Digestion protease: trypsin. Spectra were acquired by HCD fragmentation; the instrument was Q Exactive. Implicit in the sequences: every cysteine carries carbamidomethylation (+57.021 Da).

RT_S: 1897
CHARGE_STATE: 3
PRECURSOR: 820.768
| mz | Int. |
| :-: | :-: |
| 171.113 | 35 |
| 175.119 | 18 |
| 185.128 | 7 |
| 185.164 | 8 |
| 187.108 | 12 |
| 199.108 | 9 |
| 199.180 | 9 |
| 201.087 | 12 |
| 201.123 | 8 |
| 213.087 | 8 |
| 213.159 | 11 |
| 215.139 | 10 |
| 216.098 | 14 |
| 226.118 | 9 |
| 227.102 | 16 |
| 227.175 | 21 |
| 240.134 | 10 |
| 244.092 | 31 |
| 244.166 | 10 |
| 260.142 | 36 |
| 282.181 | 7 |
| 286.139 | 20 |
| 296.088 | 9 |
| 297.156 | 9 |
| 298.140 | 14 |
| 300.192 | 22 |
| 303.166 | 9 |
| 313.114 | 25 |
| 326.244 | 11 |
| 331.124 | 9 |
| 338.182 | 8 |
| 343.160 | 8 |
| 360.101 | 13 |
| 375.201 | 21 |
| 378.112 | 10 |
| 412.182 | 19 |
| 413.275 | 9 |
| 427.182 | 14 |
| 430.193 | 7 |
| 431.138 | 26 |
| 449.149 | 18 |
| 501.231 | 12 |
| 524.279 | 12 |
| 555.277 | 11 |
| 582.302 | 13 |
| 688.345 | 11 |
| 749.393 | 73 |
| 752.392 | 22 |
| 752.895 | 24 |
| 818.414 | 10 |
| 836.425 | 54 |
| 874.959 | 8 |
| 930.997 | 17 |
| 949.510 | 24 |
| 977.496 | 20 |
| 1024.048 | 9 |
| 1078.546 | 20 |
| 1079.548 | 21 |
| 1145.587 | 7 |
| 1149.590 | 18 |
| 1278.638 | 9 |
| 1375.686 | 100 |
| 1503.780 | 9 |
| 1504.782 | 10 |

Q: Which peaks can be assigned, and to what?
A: {"y1 +R": 175.119, "y2 +Y": 338.182, "y4 +SV": 524.279, "y6 +PQ": 749.393, "y6++": 375.201, "y7 +S": 836.425, "y8 +L": 949.510, "y9 +E": 1078.546, "y10 +A": 1149.590, "y11 +E": 1278.638, "y12 +P": 1375.686, "y12++": 688.345, "y13 +K": 1503.780, "y13++": 752.392, "y16++ +LLM": 930.997, "y18++ +SV": 1024.048, "y20++ +DQ": 1145.587, "b2 +AV": 171.113, "b3 +D": 286.139, "b5 +QS": 501.231, "y7-H2O": 818.414, "int VL-CO": 185.164, "int SV": 187.108, "int PE-CO": 199.108, "int LL-CO": 199.180, "int EA": 201.087, "int LS": 201.123, "int VL": 213.159, "int QS": 216.098, "int PQ": 226.118, "int PE": 227.102, "int LL": 227.175, "int DQ": 244.092, "int MK": 260.142, "int SVL-H2O": 282.181, "int PEA": 298.140, "int SVL": 300.192, "int DQS-H2O": 313.114, "int VLL": 326.244, "int DQS": 331.124, "int VDQ": 343.160, "int SVLL": 413.275, "int PEAE": 427.182, "int VDQS": 430.193, "y13++ isotope": 752.895, "y9 isotope": 1079.548, "y13 isotope": 1504.782}

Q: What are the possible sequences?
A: AVDQSVLLMKPEAELSPQSVYR 99%

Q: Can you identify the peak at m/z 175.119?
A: Ion: y1. m/z: 175.119. Corresponds to the last residue (R), charge 1+.